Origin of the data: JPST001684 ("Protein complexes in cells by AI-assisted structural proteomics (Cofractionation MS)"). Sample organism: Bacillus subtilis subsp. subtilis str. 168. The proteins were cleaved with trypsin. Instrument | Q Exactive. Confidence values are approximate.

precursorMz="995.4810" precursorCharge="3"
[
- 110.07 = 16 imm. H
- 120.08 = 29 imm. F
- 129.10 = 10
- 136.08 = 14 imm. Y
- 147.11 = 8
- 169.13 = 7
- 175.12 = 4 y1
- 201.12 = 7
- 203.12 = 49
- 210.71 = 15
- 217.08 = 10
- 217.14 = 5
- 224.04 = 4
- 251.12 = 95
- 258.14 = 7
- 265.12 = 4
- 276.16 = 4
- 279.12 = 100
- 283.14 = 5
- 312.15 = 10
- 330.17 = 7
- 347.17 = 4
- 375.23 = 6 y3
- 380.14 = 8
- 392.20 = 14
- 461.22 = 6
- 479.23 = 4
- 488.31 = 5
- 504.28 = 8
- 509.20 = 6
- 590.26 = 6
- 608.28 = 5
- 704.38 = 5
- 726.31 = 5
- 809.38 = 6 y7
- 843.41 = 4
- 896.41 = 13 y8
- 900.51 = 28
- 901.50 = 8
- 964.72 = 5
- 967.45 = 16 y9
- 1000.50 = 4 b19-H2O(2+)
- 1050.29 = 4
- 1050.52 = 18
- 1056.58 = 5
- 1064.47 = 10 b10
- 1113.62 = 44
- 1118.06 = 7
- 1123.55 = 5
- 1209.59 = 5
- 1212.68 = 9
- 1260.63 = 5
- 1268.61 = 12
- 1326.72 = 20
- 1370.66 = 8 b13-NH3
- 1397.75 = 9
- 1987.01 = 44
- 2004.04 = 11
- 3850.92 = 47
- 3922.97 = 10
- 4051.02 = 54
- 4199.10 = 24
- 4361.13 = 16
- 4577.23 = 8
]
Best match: ATYGNHSLGYPILGTEETLASFN(deam)GDSLR (55%)